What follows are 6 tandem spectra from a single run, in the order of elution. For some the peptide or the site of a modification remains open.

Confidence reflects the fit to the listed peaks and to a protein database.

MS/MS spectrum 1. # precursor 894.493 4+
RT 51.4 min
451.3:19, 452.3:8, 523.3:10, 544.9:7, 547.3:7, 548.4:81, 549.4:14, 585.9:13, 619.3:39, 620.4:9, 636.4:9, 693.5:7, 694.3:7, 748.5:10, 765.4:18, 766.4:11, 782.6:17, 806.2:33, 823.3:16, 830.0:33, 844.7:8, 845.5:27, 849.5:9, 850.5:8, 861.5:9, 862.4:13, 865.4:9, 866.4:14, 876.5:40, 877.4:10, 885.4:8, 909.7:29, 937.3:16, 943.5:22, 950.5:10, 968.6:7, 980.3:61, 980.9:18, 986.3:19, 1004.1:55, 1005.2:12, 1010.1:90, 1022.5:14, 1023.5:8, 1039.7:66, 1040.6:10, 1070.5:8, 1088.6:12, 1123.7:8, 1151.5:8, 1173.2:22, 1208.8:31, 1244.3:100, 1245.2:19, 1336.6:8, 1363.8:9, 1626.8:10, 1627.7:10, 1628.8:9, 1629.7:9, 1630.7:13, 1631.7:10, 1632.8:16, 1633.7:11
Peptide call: (tmtpro)-ALQRPSAAAPQAEN(deam)GPAAAPAVAAPAATEAPK(tmtpro) (prob. 85%); none of these (prob. 15%)
Calculated mass: 3573.9400 Da
Source protein: Spliceosome associated factor 3, U4/U6 recycling protein (SART3, Q15020)
Order not fixed by the main ion series: A1-A9, P10-A17, P20-A21, P25-A27
Matched peaks: 451.3 = y1 | 548.4 = y2 | 619.3 = y3 | 748.5 = y4 | 849.5 = y5 | 1088.6 = y8 | 544.9 = y8++ | 585.9 = b9++ | 968.6 = b17++ | 1004.1 = b18++ | 1039.7 = b19++ | 1123.7 = b21++ | 1173.2 = b22++ | 1208.8 = b23++ | 1244.3 = b24++ | 1363.8 = b27++ | 1070.5 = y8-H2O | 549.4 = y2 isotope | 620.4 = y3 isotope

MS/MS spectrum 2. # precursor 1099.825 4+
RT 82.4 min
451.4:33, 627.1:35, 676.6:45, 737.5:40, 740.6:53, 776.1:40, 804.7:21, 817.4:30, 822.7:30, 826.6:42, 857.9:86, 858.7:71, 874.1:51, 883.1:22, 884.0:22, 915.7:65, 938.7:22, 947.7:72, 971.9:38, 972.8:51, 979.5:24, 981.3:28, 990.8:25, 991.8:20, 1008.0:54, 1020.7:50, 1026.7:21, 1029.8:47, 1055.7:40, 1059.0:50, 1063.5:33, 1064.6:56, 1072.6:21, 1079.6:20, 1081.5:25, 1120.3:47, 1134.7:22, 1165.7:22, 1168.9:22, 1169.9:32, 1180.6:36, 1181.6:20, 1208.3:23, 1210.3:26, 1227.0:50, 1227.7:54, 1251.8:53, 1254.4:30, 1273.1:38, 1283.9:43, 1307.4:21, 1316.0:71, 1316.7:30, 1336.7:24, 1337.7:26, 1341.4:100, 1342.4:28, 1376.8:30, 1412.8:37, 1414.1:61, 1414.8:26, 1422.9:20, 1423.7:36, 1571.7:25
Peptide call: (tmtpro)-K(tmtpro)EEQEVQATLESEEVDLN(deam)AGLHGNWTLENAK(tmtpro) isolated at M+1 (prob. 85%); none of these (prob. 15%)
Calculated mass: 4394.2699 Da
Source protein: ATP-dependent RNA helicase A (DHX9, Q08211)
Order not fixed by the main ion series: E2-E5, G20-H22, G23-N24, T26-E28, N29-A30
Matched peaks: 451.4 = y1 | 979.5 = y6 | 1165.7 = y7 | 1336.7 = y9 | 822.7 = y12++ | 971.9 = y15++ | 1029.8 = y16++ | 1079.6 = y17++ | 1208.3 = y19++ | 1251.8 = y20++ | 737.5 = b1 | 627.1 = b5++ | 676.6 = b6++ | 740.6 = b7++ | 776.1 = b8++ | 826.6 = b9++ | 883.1 = b10++ | 947.7 = b11++ | 1055.7 = b13++ | 1120.3 = b14++ | 1169.9 = b15++ | 1227.0 = b16++ | 1283.9 = b17++ | 1341.4 = b18++ | 1376.8 = b19++ | 1254.4 = b28+++ | 1307.4 = y21-H2O++ | 915.7 = y22+++ or y14++ | 1020.7 = b22+++ or y16-H2O++ | 1134.7 = y18-H2O++ or y28+++ | 1316.0 = y21++ or b30+++

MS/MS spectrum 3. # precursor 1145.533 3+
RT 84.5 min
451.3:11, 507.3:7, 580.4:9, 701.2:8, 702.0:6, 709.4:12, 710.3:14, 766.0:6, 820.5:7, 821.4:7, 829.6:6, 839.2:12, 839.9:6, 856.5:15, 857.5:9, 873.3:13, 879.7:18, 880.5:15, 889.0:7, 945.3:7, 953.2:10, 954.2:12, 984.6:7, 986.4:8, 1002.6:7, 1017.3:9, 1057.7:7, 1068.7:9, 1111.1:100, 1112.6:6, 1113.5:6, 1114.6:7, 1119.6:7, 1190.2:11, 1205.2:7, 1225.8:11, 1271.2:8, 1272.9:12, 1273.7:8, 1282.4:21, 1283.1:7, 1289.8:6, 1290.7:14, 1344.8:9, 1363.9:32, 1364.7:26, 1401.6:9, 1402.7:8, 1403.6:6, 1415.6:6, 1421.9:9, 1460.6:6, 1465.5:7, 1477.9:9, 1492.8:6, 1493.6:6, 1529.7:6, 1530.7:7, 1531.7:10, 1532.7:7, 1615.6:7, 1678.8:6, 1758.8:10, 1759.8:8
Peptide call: (tmtpro)-TTPQYMEN(deam)MEQVFEQC(cam)QQFEEK(tmtpro) isolated at M+1 (prob. 45%); (tmtpro)-TTPQ(deam)YMEN(deam)MEQVFEQC(cam)QQFEEK(tmtpro) (prob. 15%); (tmtpro)-TTPQYMEN(deam)MEQ(deam)VFEQC(cam)QQFEEK(tmtpro) (prob. 10%); none of these (prob. 30%)
Matched peaks, assuming the first: 451.3 = y1 | 580.4 = y2 | 709.4 = y3 | 856.5 = y4 | 984.6 = y5 | 1112.6 = y6 | 1529.7 = y9 | 839.2 = y10++ | 1017.3 = y13++ | 1415.6 = y19++ | 507.3 = b2 | 1401.6 = b9 | 1530.7 = b10 | 953.2 = b13++ | 1225.8 = b17++ | 1289.8 = b18++ | 879.7 = b12++ or y11-H2O++ | 857.5 = y4 isotope | 1402.7 = b9 isotope

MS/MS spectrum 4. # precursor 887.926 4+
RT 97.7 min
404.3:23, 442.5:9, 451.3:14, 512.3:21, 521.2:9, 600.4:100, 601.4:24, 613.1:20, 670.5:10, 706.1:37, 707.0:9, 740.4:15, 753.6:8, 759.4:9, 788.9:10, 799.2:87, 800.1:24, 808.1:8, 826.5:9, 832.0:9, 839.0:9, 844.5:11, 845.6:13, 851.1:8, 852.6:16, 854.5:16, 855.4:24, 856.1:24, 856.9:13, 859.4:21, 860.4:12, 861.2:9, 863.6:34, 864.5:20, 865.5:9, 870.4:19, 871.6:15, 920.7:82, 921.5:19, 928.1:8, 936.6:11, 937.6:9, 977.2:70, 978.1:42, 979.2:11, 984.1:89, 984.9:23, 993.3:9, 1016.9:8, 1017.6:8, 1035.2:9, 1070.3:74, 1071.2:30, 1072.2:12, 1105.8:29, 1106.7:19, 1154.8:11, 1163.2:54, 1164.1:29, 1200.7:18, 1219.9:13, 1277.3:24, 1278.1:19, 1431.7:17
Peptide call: (tmtpro)-VPVPEGLDLDAWINEPLSDS(ph)ESEDERPR (prob. 40%); (tmtpro)-VPVPEGLDLDAWINEPLSDSES(ph)EDERPR (prob. 30%); (tmtpro)-VPVPEGLDLDAWINEPLS(ph)DSESEDERPR (prob. 20%)
Source protein: AP-3 complex subunit delta-1 (AP3D1, O14617)
Matched peaks, assuming the first: 1017.6 = y8 | 920.7 = y15++ | 1070.3 = y17++ | 1105.8 = y18++ | 1163.2 = y19++ | 1219.9 = y20++ | 1277.3 = y21++ | 984.1 = y25+++ | 404.3 = b1 | 600.4 = b3 | 826.5 = b5 | 706.1 = b11++ | 870.4 = y7-H2O | 928.1 = y16-H3PO4++ | 799.2 = y13++ or b12++ | 977.2 = b15++ or y16++ | 601.4 = b3 isotope

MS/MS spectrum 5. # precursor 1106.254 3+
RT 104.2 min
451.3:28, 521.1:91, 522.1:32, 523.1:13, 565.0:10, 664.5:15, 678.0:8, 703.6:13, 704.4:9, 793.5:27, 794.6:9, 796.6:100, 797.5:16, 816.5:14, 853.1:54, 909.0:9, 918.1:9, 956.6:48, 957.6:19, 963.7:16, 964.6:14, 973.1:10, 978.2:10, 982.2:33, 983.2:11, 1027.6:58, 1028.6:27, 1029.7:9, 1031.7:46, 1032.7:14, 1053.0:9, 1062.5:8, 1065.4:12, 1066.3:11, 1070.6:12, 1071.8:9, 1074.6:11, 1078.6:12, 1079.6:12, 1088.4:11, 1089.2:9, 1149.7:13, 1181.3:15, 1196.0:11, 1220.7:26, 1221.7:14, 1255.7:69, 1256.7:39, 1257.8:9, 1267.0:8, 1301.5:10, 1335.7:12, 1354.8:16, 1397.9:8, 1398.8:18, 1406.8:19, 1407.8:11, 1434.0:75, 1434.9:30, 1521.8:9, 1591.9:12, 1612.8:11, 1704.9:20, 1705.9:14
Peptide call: (tmtpro)-VAEVLFDAADANAIEEVN(deam)LAYENVK(tmtpro) (prob. 95%)
Calculated mass: 3315.7371 Da
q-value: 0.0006
Source protein: Cytoplasmic dynein 1 heavy chain 1 (DYNC1H1, Q14204)
Order not fixed by the main ion series: V1-L5, N12-A13, N18-L19, N23-V24
Matched peaks: 451.3 = y1 | 664.5 = y3 | 793.5 = y4 | 956.6 = y5 | 1027.6 = y6 | 1255.7 = y8 | 1354.8 = y9 | 678.0 = y9++ | 1612.8 = y11 | 816.5 = b5 | 963.7 = b6 | 1078.6 = b7 | 1149.7 = b8 | 1220.7 = b9 | 1335.7 = b10 | 1406.8 = b11 | 1591.9 = b13 | 796.6 = b13++ | 1704.9 = b14 | 853.1 = b14++ | 982.2 = b16++ | 1031.7 = b17++ | 1181.3 = b20++ | 1434.0 = b24++ | 973.1 = b16-H2O++ | 794.6 = y4 isotope | 957.6 = y5 isotope | 1028.6 = y6 isotope | 1221.7 = b9 isotope | 1256.7 = y8 isotope | 1407.8 = b11 isotope | 1705.9 = b14 isotope

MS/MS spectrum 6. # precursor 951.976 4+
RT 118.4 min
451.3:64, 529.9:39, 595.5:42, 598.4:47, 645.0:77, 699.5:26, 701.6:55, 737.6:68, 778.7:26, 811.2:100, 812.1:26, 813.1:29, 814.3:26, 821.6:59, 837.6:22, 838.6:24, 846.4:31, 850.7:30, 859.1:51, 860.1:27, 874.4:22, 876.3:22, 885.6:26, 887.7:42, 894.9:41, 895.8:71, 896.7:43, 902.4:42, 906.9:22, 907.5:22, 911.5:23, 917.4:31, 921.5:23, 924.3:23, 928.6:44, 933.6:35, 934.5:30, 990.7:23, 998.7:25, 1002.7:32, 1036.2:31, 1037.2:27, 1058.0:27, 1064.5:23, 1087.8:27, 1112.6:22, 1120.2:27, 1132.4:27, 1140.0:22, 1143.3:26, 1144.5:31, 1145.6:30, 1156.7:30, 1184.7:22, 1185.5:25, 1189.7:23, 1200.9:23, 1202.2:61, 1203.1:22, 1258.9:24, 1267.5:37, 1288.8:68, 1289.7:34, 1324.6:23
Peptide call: (tmtpro)-SPEEVTELVLDNC(cam)LC(cam)VN(deam)GEIEGLNDTFK(tmtpro) isolated at M+1 (prob. 55%); (tmtpro)-SPEEVTELVLDN(deam)C(cam)LC(cam)VN(deam)GEIEGLNDTFK(tmtpro) (prob. 30%)
Source protein: Acidic leucine-rich nuclear phosphoprotein 32 family member E (ANP32E, Q9BTT0)
Matched peaks, assuming the first: 451.3 = y1 | 598.4 = y2 | 699.5 = y3 | 928.6 = y5 | 821.6 = y12++ | 1087.8 = y16++ | 1144.5 = y17++ | 1202.2 = y18++ | 1258.9 = y19++ | 846.4 = b5 | 1189.7 = b8 | 1288.8 = b9 | 1140.0 = b17++ | 911.5 = y5-NH3 | 1289.7 = b9 isotope

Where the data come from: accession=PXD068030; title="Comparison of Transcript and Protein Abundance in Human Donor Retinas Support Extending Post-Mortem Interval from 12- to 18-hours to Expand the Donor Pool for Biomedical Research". Source species: Homo sapiens. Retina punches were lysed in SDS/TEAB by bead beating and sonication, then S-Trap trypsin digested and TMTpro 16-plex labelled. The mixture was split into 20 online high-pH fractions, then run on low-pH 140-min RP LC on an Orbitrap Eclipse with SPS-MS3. Sample details: material: retina (macular punch inferior to fovea); mixed in multiplex: post-mortem interval 12 h and 18 h, 7 donors; fraction: high pH fraction 22% acetonitrile. The enzyme used for digestion was trypsin. These are CID spectra acquired on Orbitrap Eclipse. Fragment m/z values are accurate only to about 0.5.